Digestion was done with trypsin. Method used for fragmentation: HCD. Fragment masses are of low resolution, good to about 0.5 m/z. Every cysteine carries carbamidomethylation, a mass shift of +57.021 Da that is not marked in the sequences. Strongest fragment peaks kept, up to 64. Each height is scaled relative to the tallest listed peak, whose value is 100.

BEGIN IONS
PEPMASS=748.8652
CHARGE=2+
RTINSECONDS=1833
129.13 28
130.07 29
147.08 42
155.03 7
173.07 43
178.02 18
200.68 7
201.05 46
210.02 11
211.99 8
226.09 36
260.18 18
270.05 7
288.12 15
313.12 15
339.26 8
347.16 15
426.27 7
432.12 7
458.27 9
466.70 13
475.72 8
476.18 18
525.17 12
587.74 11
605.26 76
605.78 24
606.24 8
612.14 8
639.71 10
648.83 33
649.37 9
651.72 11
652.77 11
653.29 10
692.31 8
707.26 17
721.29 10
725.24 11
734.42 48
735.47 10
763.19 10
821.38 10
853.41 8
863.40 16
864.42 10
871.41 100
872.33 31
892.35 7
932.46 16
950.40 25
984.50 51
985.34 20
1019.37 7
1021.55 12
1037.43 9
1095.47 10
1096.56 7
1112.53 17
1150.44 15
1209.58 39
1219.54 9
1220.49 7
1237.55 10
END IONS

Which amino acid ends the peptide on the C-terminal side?
K = lysine.

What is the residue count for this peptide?
It contains 13 residues.

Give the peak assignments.
y1 +K = 147.08 | y2 +L = 260.18 | y3 +S = 347.16 | y4 +E = 476.18 | y5 +E = 605.26 | y6 +E = 734.42 | y7 +H = 871.41 | y8 +L = 984.50 | y9 +Q = 1112.53 | y10 +P = 1209.58 | y10²⁺ = 605.78 | y11²⁺ +S = 648.83 | b2 +AE = 201.05 | b3 +S = 288.12 | b8 = 892.35 | b9 +E = 1021.55 | b10 +E = 1150.44 | b11 +S = 1237.55 | y1-H2O = 129.13 | y1-NH3 = 130.07 | y4-H2O = 458.27 | y7-H2O = 853.41 | y9-NH3 = 1095.47 | b3-H2O = 270.05 | b11-H2O = 1219.54 | a2 = 173.07 | y6 13C = 735.47 | y7 13C = 872.33 | y8 13C = 985.34 | y9-NH3 13C = 1096.56

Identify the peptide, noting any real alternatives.
1. AESPQLHEEESLK - secure

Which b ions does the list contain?
b2, b3, b8, b9, b10 and b11.